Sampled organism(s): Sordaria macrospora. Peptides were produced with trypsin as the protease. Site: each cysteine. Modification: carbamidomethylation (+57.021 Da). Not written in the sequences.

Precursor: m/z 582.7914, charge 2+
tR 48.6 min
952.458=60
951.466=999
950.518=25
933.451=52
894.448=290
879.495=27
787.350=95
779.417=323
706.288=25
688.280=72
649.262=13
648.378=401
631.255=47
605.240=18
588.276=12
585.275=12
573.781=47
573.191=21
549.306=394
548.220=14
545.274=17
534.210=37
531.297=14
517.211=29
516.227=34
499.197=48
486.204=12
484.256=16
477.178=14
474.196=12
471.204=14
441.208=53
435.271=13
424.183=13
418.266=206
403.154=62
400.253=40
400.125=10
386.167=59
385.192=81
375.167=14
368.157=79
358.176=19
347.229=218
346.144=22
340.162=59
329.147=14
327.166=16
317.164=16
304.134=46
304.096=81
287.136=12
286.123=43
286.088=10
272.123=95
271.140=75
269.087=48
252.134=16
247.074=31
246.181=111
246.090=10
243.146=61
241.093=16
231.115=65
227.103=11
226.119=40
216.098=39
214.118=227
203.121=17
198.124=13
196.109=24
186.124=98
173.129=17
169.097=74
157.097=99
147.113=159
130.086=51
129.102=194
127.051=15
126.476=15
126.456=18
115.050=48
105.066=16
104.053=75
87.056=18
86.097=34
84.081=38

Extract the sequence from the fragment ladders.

With a charge of 2+, the precursor at m/z 582.7914 amounts to 1163.568 Da as a neutral molecule.

y series, reading in from the C-terminus, initial value water plus a proton (19.018):
y1 147.113: +128.095 = K
y2 246.181: +99.068 = V
y3 347.229: +101.048 = T
y4 418.266: +71.037 = A
y5 549.306: +131.040 = M
y6 648.378: +99.072 = V
y7 779.417: +131.039 = M
y8 894.448: +115.031 = D
y9 951.466: +57.018 = G
Whole peptide (MH+) minus the last y ion: 213.11 = a mass that would fit G + R, or N + V

Stepping through the b ions from the N-terminus, beginning from a proton (1.007):
b(n) 115.050: +114.043 = tentatively N, or G + G
b(n) 214.118: +99.068 = V
b(n) 271.140: +57.022 = G
b(n) 386.167: +115.027 = D
b(n) 517.211: +131.044 = M

Sequence with mass gaps: [114.043]VGDMVMATVK.

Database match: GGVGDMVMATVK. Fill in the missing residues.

Gap 114.043 -> GG (114.043)
Its calculated mass is 1163.568 Da, and the precursor gives 1163.568.

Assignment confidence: confident
What each peak is:
mz,ion
951.466,y9
648.378,y6
549.306,y5
779.417,y7
894.448,y8
214.118,b3
347.229,y3
418.266,y4
129.102,y1-H2O
147.113,y1
246.181,y2
157.097,GV internal
186.124,a3
272.123,VGD internal
304.096,GDM internal
368.157,b5-H2O
104.053,imm. M
271.140,b4
231.115,MV internal
243.146,a4
386.167,b5
933.451,y9-H2O
130.086,y1-NH3
115.050,b2
499.197,b6-H2O
573.781,precursor-H2O 2+
304.134,MAT internal
286.123,MAT-H2O internal
400.253,y4-H2O
84.081,imm. K-NH3
247.074,DM internal
517.211,b6
196.109,b3-H2O
346.144,DMV internal
87.056,a2
545.274,y11-H2O 2+
203.121,MV-CO internal
531.297,y5-H2O
329.147,GVGD internal